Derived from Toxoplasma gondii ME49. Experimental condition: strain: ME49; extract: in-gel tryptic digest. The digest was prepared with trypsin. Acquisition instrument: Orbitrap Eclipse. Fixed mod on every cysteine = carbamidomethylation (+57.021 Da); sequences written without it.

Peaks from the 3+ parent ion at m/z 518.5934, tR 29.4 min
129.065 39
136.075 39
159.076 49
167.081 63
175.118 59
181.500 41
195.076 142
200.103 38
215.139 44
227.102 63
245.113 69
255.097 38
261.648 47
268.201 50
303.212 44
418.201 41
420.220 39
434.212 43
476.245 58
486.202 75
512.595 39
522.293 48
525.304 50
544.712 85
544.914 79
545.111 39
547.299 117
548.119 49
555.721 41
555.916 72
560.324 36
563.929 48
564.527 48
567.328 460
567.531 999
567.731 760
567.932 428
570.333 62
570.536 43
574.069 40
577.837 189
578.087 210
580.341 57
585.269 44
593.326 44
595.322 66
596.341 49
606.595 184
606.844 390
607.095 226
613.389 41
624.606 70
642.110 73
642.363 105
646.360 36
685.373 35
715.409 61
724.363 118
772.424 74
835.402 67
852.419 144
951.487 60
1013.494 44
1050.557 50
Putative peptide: QEVM(ox)VVQEYEKR
How sure: 90%
Modified residues: oxidation on M4 | Calculated monoisotopic mass: 1552.7555 Da | Precursor error: +1.8 ppm | Backbone bonds with an ion: 7 of 11 | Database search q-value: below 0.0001 | Protein match: RNA helicase (DDX17, S8EZK1) | Species: Toxoplasma gondii | Order not shown by the fragments: Q1-M4, Y9-E10
What each peak is: 852.419 y(6)+ | 724.363 y(5)+ | 486.202 b(4)-H2O+ | 835.402 y(6)-NH3+ | 595.322 y(4)+ | 951.487 y(7)+ | 175.118 y(1)+ | 476.245 y(7)++ | 1050.557 y(8)+ | 585.269 b(5)-H2O+ | 303.212 y(2)+ | 418.201 y(6)-NH3++ | 136.075 Imm-Y | 512.595 prec-H2O+++